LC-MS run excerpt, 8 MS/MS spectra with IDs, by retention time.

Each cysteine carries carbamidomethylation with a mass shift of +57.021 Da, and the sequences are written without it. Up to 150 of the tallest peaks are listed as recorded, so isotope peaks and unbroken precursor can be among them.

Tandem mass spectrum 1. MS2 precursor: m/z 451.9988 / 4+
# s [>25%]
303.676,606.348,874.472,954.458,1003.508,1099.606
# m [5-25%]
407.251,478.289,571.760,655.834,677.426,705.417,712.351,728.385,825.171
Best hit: LRHAQVPEEARELEK
Estimated probability: 0.90
Mods: none
Elemental formula: C77H129N25O25
Mass error: +3.8 ppm
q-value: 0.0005
Residues whose order the peaks leave open: L1-H3, E9-K15
Matched peaks:
b5^2+ 303.676
b3 407.251
b4 478.289
b5 606.348
y11-NH3^2+ 655.834
a6 677.426
b6 705.417
y7 874.472
y8 1003.508

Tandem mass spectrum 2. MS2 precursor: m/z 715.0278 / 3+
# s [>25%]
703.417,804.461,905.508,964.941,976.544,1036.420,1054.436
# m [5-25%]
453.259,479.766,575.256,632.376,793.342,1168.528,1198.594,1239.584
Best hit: KPSYDSDSSSLATTASEKLR
Estimated probability: 0.90
Mods: none
Elemental formula: C89H147N25O36
Mass error: +8.2 ppm
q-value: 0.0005
Residues whose order the peaks leave open: K1-D7, S16-R20
Matched peaks:
y8^2+ 453.259
y9-H2O^2+ 479.766
b11-H2O^2+ 575.256
y5 632.376
y6 703.417
b7 793.342
y7 804.461
y8 905.508
y9 976.544
b10-H2O 1036.420
b10 1054.436

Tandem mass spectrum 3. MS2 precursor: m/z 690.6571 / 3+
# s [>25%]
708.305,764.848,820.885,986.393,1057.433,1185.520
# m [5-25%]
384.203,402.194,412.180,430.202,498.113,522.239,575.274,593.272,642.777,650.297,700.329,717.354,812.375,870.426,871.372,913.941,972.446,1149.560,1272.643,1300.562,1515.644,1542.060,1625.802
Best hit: GADSVLEVNKADYDACNTK
Estimated probability: 0.99
Mods: only the fixed ones
Elemental formula: C85H136N24O34S
Mass error: +5.9 ppm
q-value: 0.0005
Residues whose order the peaks leave open: G1-D3, L6-V8, C16-K19
Matched peaks:
b5-H2O 412.180
b5 430.202
y4 522.239
y5-H2O 575.274
y5 593.272
y11^2+ 650.297
y6 708.305
y14-NH3^2+ 812.375
y14^2+ 820.885
y15^2+ 870.426
y7 871.372
y16^2+ 913.941
y8 986.393
y9 1057.433
y10 1185.520

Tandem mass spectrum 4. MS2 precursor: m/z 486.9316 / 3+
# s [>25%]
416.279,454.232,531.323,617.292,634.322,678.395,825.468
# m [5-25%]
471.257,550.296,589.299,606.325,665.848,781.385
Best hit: KVENYFFDIRK
Estimated probability: 0.99
Mods: none
Elemental formula: C69H103N17O18
Mass error: +4.3 ppm
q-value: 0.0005
Residues whose order the peaks leave open: V2-N4, D8-K11
Matched peaks:
b4-NH3 454.232
b4 471.257
y4 531.323
a5 606.325
b5-NH3 617.292
b5 634.322
y10^2+ 665.848
y5 678.395
b6 781.385
y6 825.468

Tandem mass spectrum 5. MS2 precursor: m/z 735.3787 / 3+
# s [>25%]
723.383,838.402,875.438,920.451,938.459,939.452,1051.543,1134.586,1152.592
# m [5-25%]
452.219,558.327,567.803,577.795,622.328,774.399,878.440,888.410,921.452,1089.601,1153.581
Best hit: IKPDPDNGTITITDTGIGM[Oxidation]TK
Estimated probability: 0.90
Mods: oxidation on M19
Elemental formula: C93H158N24O35S
Mass error: +4.6 ppm
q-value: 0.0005
Residues whose order the peaks leave open: I1-T9, G16-I17, G18-K21
Matched peaks:
y4 452.219
y6-CH4SO 558.327
b11-H2O^2+ 567.803
y6 622.328
y7 723.383
y8-CH4SO 774.399
y8 838.402
b9-H2O 920.451
b9-H2O isotope 921.452
b9 938.459
y9 939.452
b10 1051.543
b11-H2O 1134.586
b11 1152.592
y11 1153.581

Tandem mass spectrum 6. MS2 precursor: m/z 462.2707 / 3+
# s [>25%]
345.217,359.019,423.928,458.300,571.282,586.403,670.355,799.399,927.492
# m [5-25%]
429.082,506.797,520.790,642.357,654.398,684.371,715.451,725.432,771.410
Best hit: DARVEVEKIIGR
Estimated probability: 0.90
Mods: none
Elemental formula: C59H105N19O19
Mass error: +4.9 ppm
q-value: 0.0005
Residues whose order the peaks leave open: A2-E5, I10-R12
Matched peaks:
y11^3+ 423.928
y4 458.300
b9^2+ 520.790
b5 571.282
y5 586.403
a6 642.357
b6 670.355
y6 715.451
b7 799.399
b8 927.492

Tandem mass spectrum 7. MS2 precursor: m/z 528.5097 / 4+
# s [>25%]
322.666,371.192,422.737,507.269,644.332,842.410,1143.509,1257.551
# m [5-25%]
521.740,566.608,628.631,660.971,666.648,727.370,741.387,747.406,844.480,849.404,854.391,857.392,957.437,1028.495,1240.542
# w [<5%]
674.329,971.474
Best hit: LNWDDRAVVADDPHFQGR
Estimated probability: 0.90
Mods: none
Elemental formula: C92H135N29O29
Mass error: +5.5 ppm
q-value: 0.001
Residues whose order the peaks leave open: D4-V9, A10-D12, F15-R18
Matched peaks:
y5^2+ 322.666
y6^2+ 371.192
y4 507.269
y9^2+ 521.740
y15^3+ 566.608
y16^3+ 628.631
y5 644.332
y17^3+ 666.648
y6 741.387
y15^2+ 849.404
b7-NH3 854.391

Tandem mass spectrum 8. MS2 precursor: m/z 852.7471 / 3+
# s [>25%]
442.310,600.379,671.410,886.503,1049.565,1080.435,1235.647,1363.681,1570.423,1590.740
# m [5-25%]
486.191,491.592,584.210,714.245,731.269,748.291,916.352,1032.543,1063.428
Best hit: DANNADFANFLQWYSQAGTPVVK
Estimated probability: 0.90
Mods: none
Elemental formula: C116H166N30O36
Mass error: +4.4 ppm
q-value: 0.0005
Residues whose order the peaks leave open: D1-A5, D6-F7, A8-F10, S15-Q16, G18-T19, P20-K23
Matched peaks:
y4 442.310
b5 486.191
y6 600.379
y7 671.410
b7-NH3 731.269
b7 748.291
y9 886.503
b9-NH3 916.352
y10-NH3 1032.543
y10 1049.565
b10-NH3 1063.428
b10 1080.435
y11 1235.647
y12 1363.681

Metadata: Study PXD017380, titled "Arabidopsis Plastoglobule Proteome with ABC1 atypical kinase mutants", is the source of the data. Sample from Arabidopsis thaliana. Conditions of this sample: strain: Col-0; time: 2.5 weeks growth; medium: soil, 16 hour photoperiod. The peptides result from digestion with trypsin. Acquisition instrument: Q Exactive.